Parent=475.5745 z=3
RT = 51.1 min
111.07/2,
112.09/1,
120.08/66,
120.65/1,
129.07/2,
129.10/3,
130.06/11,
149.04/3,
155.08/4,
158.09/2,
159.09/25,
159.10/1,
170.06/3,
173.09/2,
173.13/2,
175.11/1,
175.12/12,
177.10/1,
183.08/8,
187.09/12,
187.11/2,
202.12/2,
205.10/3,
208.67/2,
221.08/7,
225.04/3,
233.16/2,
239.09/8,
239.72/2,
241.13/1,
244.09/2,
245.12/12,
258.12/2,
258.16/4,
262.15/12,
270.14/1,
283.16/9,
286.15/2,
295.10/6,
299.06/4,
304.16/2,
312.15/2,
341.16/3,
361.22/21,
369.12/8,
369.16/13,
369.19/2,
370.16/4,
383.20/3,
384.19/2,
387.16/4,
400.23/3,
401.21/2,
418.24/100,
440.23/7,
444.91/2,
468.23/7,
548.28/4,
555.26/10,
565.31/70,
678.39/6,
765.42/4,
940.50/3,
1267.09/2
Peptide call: EAWVSSSLFGVSR (confidence 0.99)
Modified residues: none | Chemical formula: C64H97N17O20 | Theoretical neutral mass: 1423.7096 Da | Precursor mass error: -5.5 ppm | Protein: PRELI domain-containing protein 1, mitochondrial (PRELID1, Q9Y255) | Taxon: Homo sapiens
Explained peaks:
111.07/2 unassigned,
112.09/1 imm(R-NH3),
120.08/66 imm(F),
120.65/1 unassigned,
129.07/2 unassigned,
129.10/3 unassigned,
130.06/11 unassigned,
149.04/3 unassigned,
155.08/4 unassigned,
158.09/2 y1-NH3,
159.09/25 imm(W),
159.10/1 unassigned,
170.06/3 unassigned,
173.09/2 a2,
173.13/2 unassigned,
175.11/1 unassigned,
175.12/12 y1,
177.10/1 int FG-CO,
183.08/8 b2-H2O,
187.09/12 unassigned,
187.11/2 int VS,
202.12/2 unassigned,
205.10/3 int FG,
208.67/2 unassigned,
221.08/7 unassigned,
225.04/3 unassigned,
233.16/2 unassigned,
239.09/8 unassigned,
239.72/2 unassigned,
241.13/1 unassigned,
244.09/2 unassigned,
245.12/12 y2-NH3,
258.12/2 int AW,
258.16/4 int WV-CO,
262.15/12 y2,
270.14/1 unassigned,
283.16/9 y5(2+),
286.15/2 int WV,
295.10/6 unassigned,
299.06/4 unassigned,
304.16/2 int FGV,
312.15/2 unassigned,
341.16/3 unassigned,
361.22/21 y3,
369.12/8 unassigned,
369.16/13 unassigned,
369.19/2 unassigned,
370.16/4 unassigned,
383.20/3 unassigned,
384.19/2 unassigned,
387.16/4 b3,
400.23/3 y4-H2O,
401.21/2 y4-NH3,
418.24/100 y4,
440.23/7 unassigned,
444.91/2 unassigned,
468.23/7 b4-H2O,
548.28/4 y5-NH3,
555.26/10 b5-H2O,
565.31/70 y5,
678.39/6 y6,
765.42/4 y7,
940.50/3 unassigned,
1267.09/2 unassigned

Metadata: The material is from Homo sapiens. The digest was prepared with trypsin. Fragmentation was done with HCD.